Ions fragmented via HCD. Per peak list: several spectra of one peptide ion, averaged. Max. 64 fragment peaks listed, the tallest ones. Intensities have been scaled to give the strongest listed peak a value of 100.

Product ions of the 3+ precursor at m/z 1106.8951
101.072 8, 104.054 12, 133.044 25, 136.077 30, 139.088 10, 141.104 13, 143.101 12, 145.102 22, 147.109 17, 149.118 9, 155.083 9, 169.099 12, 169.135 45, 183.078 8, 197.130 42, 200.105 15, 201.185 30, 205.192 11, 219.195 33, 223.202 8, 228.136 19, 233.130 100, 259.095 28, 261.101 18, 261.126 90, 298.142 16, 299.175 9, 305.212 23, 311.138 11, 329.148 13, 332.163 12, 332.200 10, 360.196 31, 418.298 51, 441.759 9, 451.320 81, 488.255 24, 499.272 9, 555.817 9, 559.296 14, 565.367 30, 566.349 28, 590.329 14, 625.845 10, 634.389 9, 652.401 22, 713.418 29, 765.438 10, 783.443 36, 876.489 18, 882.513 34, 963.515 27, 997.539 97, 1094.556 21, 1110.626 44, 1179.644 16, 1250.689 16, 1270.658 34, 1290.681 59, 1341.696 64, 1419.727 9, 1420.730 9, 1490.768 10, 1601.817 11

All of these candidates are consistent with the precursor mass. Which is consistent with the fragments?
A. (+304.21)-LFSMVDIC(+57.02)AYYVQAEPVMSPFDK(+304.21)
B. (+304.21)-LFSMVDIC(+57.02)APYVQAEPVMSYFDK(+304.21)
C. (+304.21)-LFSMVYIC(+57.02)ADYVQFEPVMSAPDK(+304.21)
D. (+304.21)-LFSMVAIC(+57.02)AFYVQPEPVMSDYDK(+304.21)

(+304.21)-LFSMVDIC(+57.02)APYVQAEPVMSYFDK(+304.21), candidate B. How many b and y ions does each candidate match? 12 for A, 19 for B, 8 for C and 7 for D.

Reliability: 0.99
Explained peaks: 101.072: imm. Q | 104.054: imm. M | 133.044: imm. C(cam) | 136.077: imm. Y | 141.104: internal AP-CO | 169.099: internal AP | 169.135: internal PV-CO | 197.130: internal PV | 200.105: internal QA | 228.136: internal VQ | 233.130: internal PY-CO | 261.126: internal PY | 298.142: internal AEP | 299.175: internal VQA | 305.212: whole tag | 311.138: internal YF | 329.148: internal QAE | 332.163: internal APY | 360.196: internal PYV | 418.298: b1+ | 451.320: y1+ | 488.255: internal PYVQ | 559.296: internal PYVQA | 565.367: b2+ | 566.349: y2+ | 634.389: b3-H2O+ | 652.401: b3+ | 713.418: y3+ | 765.438: b4-H2O+ | 783.443: b4+ | 876.489: y4+ | 882.513: b5+ | 963.515: y5+ | 997.539: b6+ | 1094.556: y6+ | 1110.626: b7+ | 1270.658: b8+ | 1290.681: y8+ | 1341.696: b9+ | 1419.727: y9+ | 1420.730: b10-H2O+ | 1490.768: y10+ | 1601.817: b11+